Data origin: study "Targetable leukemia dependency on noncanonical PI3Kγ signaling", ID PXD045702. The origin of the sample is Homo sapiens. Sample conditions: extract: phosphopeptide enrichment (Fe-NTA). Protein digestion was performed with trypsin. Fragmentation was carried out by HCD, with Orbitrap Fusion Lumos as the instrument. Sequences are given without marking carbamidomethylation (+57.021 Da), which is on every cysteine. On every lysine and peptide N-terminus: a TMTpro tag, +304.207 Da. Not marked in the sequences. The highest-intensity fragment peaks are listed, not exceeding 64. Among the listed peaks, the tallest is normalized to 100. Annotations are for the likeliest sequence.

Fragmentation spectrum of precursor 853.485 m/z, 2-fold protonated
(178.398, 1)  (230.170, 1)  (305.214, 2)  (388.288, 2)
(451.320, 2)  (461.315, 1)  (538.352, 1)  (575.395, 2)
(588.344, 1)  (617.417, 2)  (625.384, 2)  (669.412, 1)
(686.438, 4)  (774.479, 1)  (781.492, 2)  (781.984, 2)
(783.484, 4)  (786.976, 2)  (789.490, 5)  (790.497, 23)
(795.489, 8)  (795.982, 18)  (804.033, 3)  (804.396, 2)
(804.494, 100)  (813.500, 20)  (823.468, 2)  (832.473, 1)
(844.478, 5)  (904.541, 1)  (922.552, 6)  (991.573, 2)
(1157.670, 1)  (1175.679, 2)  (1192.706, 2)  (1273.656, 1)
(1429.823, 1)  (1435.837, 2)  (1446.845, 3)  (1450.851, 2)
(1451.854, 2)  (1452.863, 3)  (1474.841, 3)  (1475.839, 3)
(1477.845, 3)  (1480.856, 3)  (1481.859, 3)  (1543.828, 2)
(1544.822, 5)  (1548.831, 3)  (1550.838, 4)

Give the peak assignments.
451.320 -> y(1) | 538.352 -> y(2) | 625.384 -> y(3) | 922.552 -> y(6) | 461.315 -> b(1) | 617.417 -> b(2) | 904.541 -> y(6)-H2O | 991.573 -> y(7)-H3PO4 | 686.438 -> b(3)-H3PO4 | 783.484 -> b(4)-H3PO4 | 1157.670 -> b(8)-H3PO4 | 804.494 -> precursor-H3PO4^2+ | 844.478 -> precursor-H2O^2+ | 305.214 -> whole tag

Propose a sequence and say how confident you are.
1. RRS[+79.9663]PSLSSK - almost certain

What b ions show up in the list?
b1 and b2.

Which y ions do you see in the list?
y1, y2, y3 and y6.